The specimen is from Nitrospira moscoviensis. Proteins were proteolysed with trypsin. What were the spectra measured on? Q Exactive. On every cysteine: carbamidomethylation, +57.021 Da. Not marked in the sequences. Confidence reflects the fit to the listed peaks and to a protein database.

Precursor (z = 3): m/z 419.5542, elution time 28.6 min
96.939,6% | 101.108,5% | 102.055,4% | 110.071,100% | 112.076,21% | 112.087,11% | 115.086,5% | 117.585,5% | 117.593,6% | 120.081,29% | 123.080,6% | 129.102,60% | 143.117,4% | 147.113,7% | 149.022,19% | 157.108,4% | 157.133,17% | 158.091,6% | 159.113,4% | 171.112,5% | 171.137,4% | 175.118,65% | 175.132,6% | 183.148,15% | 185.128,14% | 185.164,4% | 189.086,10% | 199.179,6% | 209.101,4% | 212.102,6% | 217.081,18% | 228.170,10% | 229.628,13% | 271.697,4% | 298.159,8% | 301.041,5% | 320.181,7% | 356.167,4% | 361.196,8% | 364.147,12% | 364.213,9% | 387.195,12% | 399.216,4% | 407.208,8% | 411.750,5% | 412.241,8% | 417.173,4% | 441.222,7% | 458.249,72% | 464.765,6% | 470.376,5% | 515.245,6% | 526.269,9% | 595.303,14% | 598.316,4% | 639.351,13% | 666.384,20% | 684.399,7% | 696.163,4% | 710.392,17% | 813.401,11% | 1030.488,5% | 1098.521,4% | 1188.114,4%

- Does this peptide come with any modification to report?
  No reportable modification.

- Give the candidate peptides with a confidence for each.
  KVSEFAHPWR 0.99

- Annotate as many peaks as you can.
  {"110.071": "immonium H", "458.249": "y3+", "175.118": "y1+", "120.081": "immonium F", "217.081": "int. SE", "595.303": "y4+", "229.628": "y3++", "364.147": "int. SEF", "112.087": "immonium R-NH3", "228.170": "b2+", "189.086": "int. SE-CO", "407.208": "y6++", "298.159": "y4++", "361.196": "y2+", "441.222": "y3-NH3+", "515.245": "y8++", "158.091": "y1-NH3+", "101.108": "a1+", "102.055": "immonium E", "209.101": "int. AH", "157.108": "y1-H2O+", "356.167": "int. FAH"}

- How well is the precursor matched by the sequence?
  The mass error is -4.3 ppm, as the calculated m/z is 419.5560.

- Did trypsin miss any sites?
  Number missed: 1, directly after K1.

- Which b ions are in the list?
  b2.